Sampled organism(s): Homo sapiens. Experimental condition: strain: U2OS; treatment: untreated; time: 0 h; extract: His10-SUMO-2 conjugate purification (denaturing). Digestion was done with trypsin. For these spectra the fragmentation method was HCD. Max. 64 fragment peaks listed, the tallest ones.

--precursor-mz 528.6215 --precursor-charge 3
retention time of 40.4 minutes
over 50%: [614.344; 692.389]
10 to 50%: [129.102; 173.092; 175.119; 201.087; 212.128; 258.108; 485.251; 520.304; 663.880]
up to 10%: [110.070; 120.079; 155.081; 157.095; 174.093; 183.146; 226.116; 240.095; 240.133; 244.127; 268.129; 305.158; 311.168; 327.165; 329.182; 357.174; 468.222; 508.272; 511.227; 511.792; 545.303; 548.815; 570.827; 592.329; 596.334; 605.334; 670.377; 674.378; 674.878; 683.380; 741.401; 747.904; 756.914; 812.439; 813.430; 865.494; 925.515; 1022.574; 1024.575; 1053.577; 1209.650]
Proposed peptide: AEGVSTPLAGRGLAER
Chance of being right: 0.99
Mods: none; Error: -0.0 ppm; Share of listed intensity explained: 79%; Source protein: Protein PML (PML, P29590); Residues: 862-877; Taxon: Homo sapiens; Residues the ladder does not order: P7-R11, G12-L13, A14-E15
Matched peaks: 175.119 y(1), 545.303 y(5), 520.304 y(10)++, 570.827 y(11)++, 614.344 y(12)++, 663.880 y(13)++, 692.389 y(14)++, 756.914 y(15)++, 201.087 b(2), 258.108 b(3), 357.174 b(4), 1209.650 b(13), 605.334 b(13)++, 741.401 y(7)-NH3, 812.439 y(8)-NH3, 925.515 y(9)-NH3, 1022.574 y(10)-NH3, 511.792 y(10)-NH3++, 683.380 y(14)-H2O++, 747.904 y(15)-H2O++, 240.095 b(3)-H2O, 173.092 a(2), 329.182 a(4), 244.127 int(GVS), 174.093 a(2) isotope